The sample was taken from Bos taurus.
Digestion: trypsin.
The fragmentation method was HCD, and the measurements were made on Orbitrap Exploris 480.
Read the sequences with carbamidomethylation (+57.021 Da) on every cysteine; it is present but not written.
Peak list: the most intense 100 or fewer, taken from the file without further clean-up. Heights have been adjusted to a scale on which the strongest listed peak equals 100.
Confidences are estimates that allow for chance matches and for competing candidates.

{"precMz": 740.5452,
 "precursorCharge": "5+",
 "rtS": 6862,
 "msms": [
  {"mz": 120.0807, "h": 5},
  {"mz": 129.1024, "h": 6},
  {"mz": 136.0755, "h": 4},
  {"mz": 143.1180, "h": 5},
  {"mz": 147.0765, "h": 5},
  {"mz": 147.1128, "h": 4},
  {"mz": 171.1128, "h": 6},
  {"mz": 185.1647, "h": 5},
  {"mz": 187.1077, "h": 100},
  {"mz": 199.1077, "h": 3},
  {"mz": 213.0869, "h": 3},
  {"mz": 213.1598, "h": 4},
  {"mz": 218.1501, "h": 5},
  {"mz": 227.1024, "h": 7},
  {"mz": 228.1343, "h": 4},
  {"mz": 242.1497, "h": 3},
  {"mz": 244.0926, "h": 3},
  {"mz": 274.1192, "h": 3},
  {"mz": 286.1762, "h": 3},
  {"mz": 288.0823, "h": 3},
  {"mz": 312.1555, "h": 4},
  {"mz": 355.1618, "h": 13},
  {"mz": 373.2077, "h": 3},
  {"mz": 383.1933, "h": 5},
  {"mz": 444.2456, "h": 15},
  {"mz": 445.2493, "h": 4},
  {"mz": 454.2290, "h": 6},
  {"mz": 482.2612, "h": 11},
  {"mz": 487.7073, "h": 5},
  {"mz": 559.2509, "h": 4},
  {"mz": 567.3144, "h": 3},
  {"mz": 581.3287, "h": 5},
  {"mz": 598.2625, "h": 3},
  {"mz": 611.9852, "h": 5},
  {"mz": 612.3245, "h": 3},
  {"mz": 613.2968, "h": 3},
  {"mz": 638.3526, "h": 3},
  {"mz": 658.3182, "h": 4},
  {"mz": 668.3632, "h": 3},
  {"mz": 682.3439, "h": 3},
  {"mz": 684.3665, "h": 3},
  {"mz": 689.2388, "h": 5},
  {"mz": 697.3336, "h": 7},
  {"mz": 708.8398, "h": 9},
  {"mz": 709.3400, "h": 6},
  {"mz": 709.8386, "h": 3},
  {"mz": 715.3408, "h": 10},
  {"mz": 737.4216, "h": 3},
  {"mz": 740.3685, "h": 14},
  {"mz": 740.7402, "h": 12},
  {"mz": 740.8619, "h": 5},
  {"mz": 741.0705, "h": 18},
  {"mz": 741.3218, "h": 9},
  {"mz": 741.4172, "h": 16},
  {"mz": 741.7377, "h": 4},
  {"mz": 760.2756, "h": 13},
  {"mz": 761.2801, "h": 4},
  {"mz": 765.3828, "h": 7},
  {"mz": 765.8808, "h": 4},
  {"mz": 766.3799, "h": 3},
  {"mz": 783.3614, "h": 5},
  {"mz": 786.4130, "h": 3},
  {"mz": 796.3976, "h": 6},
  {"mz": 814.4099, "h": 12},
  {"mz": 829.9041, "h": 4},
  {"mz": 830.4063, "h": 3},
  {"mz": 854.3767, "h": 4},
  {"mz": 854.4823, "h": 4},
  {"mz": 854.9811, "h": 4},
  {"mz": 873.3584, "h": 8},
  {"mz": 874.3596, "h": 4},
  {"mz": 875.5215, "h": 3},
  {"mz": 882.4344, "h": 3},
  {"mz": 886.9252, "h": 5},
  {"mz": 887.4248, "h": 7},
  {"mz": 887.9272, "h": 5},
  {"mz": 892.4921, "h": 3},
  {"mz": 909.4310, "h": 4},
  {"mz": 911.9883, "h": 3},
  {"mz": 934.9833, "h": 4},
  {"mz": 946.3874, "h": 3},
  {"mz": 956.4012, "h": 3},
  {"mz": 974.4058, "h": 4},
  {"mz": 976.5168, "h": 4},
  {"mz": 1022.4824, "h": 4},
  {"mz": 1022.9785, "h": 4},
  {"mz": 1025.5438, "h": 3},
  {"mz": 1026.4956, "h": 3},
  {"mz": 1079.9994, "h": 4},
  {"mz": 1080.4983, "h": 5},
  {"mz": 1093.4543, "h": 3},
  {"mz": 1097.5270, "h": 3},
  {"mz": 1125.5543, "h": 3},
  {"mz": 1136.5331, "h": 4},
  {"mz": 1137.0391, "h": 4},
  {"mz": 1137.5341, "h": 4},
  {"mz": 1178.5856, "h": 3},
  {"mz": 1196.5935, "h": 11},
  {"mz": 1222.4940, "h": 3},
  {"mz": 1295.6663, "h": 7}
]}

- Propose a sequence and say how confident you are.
  CPACAEAITPEQVLDGDVNELTDM(+15.99)VHHHVPEAK, firm

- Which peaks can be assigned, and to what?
  129.1024 y1-H2O+, 147.1128 y1+, 218.1501 y2+, 286.1762 internal-AIT, 288.0823 internal-DGD, 355.1618 internal-PEQ, 444.2456 y4+, 445.2493 y4+ isotope, 454.2290 internal-PEQV, 567.3144 internal-PEQVL, 658.3182 y11++, 682.3439 internal-PEQVLD, 689.2388 b6+, 708.8398 y12++, 709.3400 y12++ isotope, 709.8386 y12++ 2nd isotope, 760.2756 b7+, 761.2801 b7+ isotope, 765.3828 y13++, 765.8808 y13++ isotope, 766.3799 y13++ 2nd isotope, 829.9041 y14++, 830.4063 y14++ isotope, 873.3584 b8+, 874.3596 b8+ isotope, 886.9252 y15++, 887.4248 y15++ isotope, 887.9272 y15++ 2nd isotope, 956.4012 b9-H2O+, 974.4058 b9+, 1022.4824 y18++, 1022.9785 y18++ isotope, 1079.9994 y19++, 1080.4983 y19++ isotope, 1136.5331 y20++, 1137.0391 y20++ isotope, 1137.5341 y20++ 2nd isotope

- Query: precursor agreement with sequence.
  The m/z calculates to 740.5435, so the error is +2.3 ppm.